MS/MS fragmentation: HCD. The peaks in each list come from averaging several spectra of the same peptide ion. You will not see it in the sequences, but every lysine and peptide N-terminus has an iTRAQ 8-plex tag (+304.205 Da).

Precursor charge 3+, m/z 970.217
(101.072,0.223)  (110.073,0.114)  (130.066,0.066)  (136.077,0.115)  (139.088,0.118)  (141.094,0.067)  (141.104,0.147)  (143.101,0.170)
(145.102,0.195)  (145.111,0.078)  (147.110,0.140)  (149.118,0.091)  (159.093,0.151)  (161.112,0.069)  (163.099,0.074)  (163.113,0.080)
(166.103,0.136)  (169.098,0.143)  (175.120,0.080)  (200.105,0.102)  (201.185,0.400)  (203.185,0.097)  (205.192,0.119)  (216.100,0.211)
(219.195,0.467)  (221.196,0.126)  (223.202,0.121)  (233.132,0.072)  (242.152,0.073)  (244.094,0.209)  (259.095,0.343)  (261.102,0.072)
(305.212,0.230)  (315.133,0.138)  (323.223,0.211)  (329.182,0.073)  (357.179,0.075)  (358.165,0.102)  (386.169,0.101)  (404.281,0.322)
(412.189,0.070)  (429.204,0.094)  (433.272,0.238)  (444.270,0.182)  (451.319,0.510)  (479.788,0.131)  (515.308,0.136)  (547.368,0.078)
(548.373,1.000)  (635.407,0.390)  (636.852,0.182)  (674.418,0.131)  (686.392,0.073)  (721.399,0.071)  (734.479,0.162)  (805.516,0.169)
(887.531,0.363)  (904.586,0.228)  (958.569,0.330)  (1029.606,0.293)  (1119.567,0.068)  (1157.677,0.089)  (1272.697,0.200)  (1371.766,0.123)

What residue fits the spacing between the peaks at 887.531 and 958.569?
They sit 71.038 apart, and that matches alanine (A) (residue mass 71.037).

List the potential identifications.
QLQNVAAQDVSAFSQIVAVSPK - 0.99

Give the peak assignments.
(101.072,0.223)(immonium Q)  (110.073,0.114)(n/a)  (130.066,0.066)(n/a)  (136.077,0.115)(n/a)  (139.088,0.118)(n/a)  (141.094,0.067)(n/a)  (141.104,0.147)(n/a)  (143.101,0.170)(n/a)
(145.102,0.195)(n/a)  (145.111,0.078)(n/a)  (147.110,0.140)(n/a)  (149.118,0.091)(n/a)  (159.093,0.151)(n/a)  (161.112,0.069)(n/a)  (163.099,0.074)(n/a)  (163.113,0.080)(n/a)
(166.103,0.136)(n/a)  (169.098,0.143)(n/a)  (175.120,0.080)(n/a)  (200.105,0.102)(n/a)  (201.185,0.400)(n/a)  (203.185,0.097)(n/a)  (205.192,0.119)(n/a)  (216.100,0.211)(n/a)
(219.195,0.467)(n/a)  (221.196,0.126)(n/a)  (223.202,0.121)(n/a)  (233.132,0.072)(n/a)  (242.152,0.073)(internal VAA)  (244.094,0.209)(n/a)  (259.095,0.343)(n/a)  (261.102,0.072)(n/a)
(305.212,0.230)(cleaved tag)  (315.133,0.138)(internal AQD)  (323.223,0.211)(n/a)  (329.182,0.073)(internal SQI)  (357.179,0.075)(n/a)  (358.165,0.102)(n/a)  (386.169,0.101)(internal AAQD)  (404.281,0.322)(n/a)
(412.189,0.070)(n/a)  (429.204,0.094)(n/a)  (433.272,0.238)(b1)  (444.270,0.182)(n/a)  (451.319,0.510)(y1)  (479.788,0.131)(n/a)  (515.308,0.136)(n/a)  (547.368,0.078)(n/a)
(548.373,1.000)(y2)  (635.407,0.390)(y3)  (636.852,0.182)(n/a)  (674.418,0.131)(b3)  (686.392,0.073)(n/a)  (721.399,0.071)(n/a)  (734.479,0.162)(y4)  (805.516,0.169)(y5)
(887.531,0.363)(b5)  (904.586,0.228)(y6)  (958.569,0.330)(b6)  (1029.606,0.293)(b7)  (1119.567,0.068)(n/a)  (1157.677,0.089)(b8)  (1272.697,0.200)(b9)  (1371.766,0.123)(b10)

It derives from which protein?
HTH-type transcriptional regulatory protein TyrR (tyrR, P07604), residues 191 to 212.